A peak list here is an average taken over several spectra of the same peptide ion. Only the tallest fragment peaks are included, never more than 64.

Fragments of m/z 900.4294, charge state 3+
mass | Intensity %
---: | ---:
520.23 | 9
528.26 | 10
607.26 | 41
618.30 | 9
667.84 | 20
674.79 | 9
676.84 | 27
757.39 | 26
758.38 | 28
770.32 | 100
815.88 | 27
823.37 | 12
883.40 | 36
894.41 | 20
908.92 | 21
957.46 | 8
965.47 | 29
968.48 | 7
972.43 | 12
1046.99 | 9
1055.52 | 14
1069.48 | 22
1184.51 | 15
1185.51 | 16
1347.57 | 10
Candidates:
1. LFDRPQPNSPTVYDWLYSDETR	90%
Modifications: none
Molecular formula: C122H175N31O39
Intensity explained: 92%
Residues the ladder does not order: L1-Q6, P7-N8, P10-V12, D19-R22
Matched peaks:
  520.23 y4
  528.26 b9++
  607.26 y5
  618.30 b11-H2O++
  667.84 b12-H2O++
  676.84 b12++
  757.39 b6
  758.38 b13++
  770.32 y6
  815.88 b14++
  883.40 y7
  894.41 prec-H2O+++
  908.92 b15++
  965.47 b16++
  968.48 b8
  1046.99 b17++
  1055.52 b9
  1069.48 y8
  1184.51 y9
  1185.51 y9 isotope
  1347.57 y10

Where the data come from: Organism: Zea mays. The experiment used CID for fragmentation.